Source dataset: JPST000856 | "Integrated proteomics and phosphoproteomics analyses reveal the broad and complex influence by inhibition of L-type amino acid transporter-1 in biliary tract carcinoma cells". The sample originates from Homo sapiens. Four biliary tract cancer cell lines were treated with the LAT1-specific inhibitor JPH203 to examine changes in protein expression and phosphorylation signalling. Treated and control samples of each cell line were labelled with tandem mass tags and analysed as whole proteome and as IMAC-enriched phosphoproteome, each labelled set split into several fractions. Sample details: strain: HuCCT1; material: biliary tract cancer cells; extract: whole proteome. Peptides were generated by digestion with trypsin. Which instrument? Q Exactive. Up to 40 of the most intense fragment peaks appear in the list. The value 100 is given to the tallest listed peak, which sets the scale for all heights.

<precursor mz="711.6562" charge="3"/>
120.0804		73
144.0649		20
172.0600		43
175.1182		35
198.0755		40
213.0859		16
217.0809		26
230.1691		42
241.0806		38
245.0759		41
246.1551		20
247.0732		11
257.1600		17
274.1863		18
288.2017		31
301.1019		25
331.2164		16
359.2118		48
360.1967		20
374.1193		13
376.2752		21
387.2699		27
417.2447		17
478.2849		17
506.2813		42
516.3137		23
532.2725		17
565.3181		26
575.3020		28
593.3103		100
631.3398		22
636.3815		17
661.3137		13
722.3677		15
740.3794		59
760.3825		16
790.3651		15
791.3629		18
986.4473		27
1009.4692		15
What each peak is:
m/z 120.0804: imm(F)
m/z 217.0809: int. DE-CO
m/z 230.1691: cleaved tag
m/z 245.0759: int. DE
m/z 247.0732: int. MD
m/z 257.1600: y2-NH3
m/z 274.1863: y2
m/z 331.2164: a1
m/z 359.2118: b1
m/z 374.1193: int. DEE
m/z 387.2699: y3
m/z 478.2849: a2
m/z 506.2813: b2
m/z 516.3137: y4
m/z 565.3181: a3
m/z 575.3020: b3-H2O
m/z 593.3103: b3
m/z 631.3398: y5
m/z 722.3677: b4-H2O
m/z 740.3794: b4
m/z 760.3825: y6
m/z 986.4473: b6
Sequence: (+229.16)-EFSFMDEEEEDEIRV, 99%
Modified residues: a TMT 6/10/11-plex tag on the N-terminus
Molecular formula: C89[13C]4H138N19[15N]O35S
Calculated monoisotopic mass: 2131.9459 Da
Intensity explained: 63%
Source protein: Cdc42 effector protein 4 (CDC42EP4, Q9H3Q1)
Location: 342-356
Organism: Homo sapiens
Stretches of unproven order: M5-D6, R14-V15